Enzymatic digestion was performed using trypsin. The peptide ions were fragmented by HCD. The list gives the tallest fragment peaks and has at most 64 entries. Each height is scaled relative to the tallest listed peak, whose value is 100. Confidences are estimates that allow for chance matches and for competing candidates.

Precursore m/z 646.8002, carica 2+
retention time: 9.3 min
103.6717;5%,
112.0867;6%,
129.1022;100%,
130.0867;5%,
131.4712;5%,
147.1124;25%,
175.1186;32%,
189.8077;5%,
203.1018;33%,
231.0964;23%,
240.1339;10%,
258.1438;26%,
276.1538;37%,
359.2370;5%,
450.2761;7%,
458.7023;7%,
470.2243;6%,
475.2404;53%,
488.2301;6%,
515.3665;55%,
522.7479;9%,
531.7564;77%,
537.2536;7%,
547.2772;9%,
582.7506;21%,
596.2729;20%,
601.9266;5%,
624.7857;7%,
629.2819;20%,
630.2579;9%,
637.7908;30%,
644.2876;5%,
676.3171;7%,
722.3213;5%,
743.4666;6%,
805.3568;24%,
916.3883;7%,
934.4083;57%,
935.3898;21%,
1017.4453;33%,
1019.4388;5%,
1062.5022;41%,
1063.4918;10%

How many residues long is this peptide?
Length: 10 residues.

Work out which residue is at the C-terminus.
It is lysine (K).

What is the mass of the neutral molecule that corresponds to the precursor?
Evaluating 2 × (m/z − 1.00728) gives 1291.586 Da.

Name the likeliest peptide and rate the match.
TEKEEERDEK [99%]

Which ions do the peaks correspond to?
* 112.0867 = Imm-R-NH3
* 129.1022 = y1-H2O
* 130.0867 = y1-NH3
* 147.1124 = y1
* 203.1018 = a2
* 231.0964 = b2
* 258.1438 = y2-H2O
* 276.1538 = y2
* 458.7023 = y7-H2O++
* 470.2243 = b4-H2O
* 488.2301 = b4
* 522.7479 = y8-H2O++
* 531.7564 = y8++
* 547.2772 = y4
* 596.2729 = y9++
* 637.7908 = parent-H2O++
* 676.3171 = y5
* 805.3568 = y6
* 916.3883 = y7-H2O
* 934.4083 = y7
* 1017.4453 = b8
* 1062.5022 = y8

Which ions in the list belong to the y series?
y1, y2, y4, y5, y6, y7, y8 and y9.